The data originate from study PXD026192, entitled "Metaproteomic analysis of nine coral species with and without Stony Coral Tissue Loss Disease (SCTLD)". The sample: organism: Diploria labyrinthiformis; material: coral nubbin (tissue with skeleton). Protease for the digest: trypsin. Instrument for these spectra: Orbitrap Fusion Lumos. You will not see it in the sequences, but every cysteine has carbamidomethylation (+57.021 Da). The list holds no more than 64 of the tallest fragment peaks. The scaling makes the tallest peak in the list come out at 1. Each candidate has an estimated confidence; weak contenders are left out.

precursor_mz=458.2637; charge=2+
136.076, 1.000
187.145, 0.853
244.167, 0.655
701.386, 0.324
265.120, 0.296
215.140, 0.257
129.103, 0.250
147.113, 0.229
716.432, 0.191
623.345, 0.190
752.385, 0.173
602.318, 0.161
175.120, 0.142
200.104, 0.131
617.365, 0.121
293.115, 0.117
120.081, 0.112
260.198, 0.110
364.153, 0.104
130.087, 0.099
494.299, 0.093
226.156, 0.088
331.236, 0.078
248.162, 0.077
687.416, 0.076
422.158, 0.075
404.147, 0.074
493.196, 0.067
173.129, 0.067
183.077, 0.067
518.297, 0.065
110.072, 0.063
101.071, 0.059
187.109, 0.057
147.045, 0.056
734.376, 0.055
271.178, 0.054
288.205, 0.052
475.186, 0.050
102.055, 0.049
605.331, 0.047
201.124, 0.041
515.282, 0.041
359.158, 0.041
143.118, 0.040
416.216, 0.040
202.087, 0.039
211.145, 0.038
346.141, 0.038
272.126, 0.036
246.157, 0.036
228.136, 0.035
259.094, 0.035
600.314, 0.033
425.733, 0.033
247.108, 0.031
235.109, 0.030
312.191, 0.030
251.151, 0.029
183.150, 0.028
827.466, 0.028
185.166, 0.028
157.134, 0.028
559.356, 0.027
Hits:
* TIVSVGDPK, 99%
Mods: none
Molecular formula: C40H70N10O14
Calculated monoisotopic mass: 914.5073 Da
Mass error: +6.1 ppm
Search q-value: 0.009
Residues the ladder does not order: T1-I2, G6-D7
Explained peaks:
* 129.103 = y(1)-H2O+
* 130.087 = y(1)-NH3+
* 147.113 = y(1)+
* 187.145 = a(2)+
* 215.140 = b(2)+
* 226.156 = y(2)-H2O+
* 244.167 = y(2)+
* 272.126 = internal-VGD
* 359.158 = internal-SVGD
* 416.216 = y(4)+
* 515.282 = y(5)+
* 602.318 = y(6)+
* 701.386 = y(7)+